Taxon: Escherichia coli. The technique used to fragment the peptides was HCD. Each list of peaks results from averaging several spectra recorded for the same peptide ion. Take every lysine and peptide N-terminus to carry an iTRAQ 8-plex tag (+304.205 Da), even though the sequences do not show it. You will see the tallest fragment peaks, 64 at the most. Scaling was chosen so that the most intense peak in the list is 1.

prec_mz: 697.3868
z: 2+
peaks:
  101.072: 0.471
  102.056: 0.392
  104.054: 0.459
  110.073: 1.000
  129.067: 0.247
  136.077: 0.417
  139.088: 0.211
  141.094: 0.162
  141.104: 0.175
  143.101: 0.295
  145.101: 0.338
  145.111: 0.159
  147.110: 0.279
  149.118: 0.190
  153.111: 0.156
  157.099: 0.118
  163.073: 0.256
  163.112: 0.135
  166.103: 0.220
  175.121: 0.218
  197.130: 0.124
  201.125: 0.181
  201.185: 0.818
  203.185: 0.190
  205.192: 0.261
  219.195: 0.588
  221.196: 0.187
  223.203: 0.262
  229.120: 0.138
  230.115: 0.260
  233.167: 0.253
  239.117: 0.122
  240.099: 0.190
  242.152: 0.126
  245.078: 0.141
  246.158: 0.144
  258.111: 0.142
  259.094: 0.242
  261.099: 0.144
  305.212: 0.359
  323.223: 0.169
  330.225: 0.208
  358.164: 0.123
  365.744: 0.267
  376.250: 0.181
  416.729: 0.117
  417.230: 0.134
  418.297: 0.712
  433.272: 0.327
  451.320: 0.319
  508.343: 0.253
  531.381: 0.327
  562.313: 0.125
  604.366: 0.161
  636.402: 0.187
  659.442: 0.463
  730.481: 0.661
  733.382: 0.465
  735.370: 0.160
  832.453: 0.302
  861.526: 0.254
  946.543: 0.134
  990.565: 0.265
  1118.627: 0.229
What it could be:
1. ILQAMEQISG (99%)
Calculated mass: 1392.7590 Da
Explained intensity: 28%
Bonds covered: 8 of 9
Protein match: ATP-dependent RNA helicase HrpA (hrpA, P43329)
Protein positions: 1291-1300
Organism: Escherichia coli
Residues the ladder does not order: S9-G10
Explained peaks: 163.07 (y2), 418.30 (b1), 531.38 (b2), 659.44 (b3), 730.48 (b4), 861.53 (b5), 990.57 (b6), 1118.63 (b7), 101.07 (immonium Q), 102.06 (immonium E), 104.05 (immonium M), 305.21 (tag ion)